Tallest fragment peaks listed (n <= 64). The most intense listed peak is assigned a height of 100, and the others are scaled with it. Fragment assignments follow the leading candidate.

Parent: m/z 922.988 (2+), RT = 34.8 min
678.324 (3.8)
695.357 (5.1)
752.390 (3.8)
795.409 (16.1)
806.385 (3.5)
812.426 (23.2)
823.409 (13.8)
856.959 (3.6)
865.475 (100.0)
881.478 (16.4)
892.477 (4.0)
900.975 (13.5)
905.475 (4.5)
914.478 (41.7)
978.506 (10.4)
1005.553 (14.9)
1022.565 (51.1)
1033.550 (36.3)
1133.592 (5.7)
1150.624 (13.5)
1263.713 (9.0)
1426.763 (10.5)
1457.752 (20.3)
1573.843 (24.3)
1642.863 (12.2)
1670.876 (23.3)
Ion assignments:
y15++	865.48
y10	1022.57
precursor-NH3++	914.48
b8	1033.55
y14	1573.84
b15	1670.88
y8	812.43
b12	1457.75
y8-NH3	795.41
y10-NH3	1005.55
b6	823.41
y11	1150.62
a15	1642.86
y13	1426.76
y12	1263.71
y11-NH3	1133.59
b5	695.36
b5-NH3	678.32
y15-NH3++	856.96
b6-NH3	806.39
Likeliest peptide: DRFYLQPLPPTEAAAR
Match probability: 0.99
Modified residues: none
Cleavages seen: 9 of 15
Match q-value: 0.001
Precursor neutral mass: 1843.961 Da
Order not fixed by the main ion series: P7-L8, P9-E12

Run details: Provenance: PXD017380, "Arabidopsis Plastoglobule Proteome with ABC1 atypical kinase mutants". Sample organism: Arabidopsis thaliana. The study asks how loss of ABC1 atypical kinases changes the protein composition of chloroplast plastoglobules and thylakoids in Arabidopsis. Wild type and null mutants abc1k1, abc1k3 and abc1k6 were grown on soil, and plastoglobule and thylakoid proteins were separated on two gels (biological replicates). Each lane was cut into gel slices and analysed by label-free LC-MS/MS. Sample details: strain: Col-0; time: 2.5 weeks growth; medium: soil, 16 hour photoperiod. The digesting enzyme was trypsin. Spectra from Q Exactive.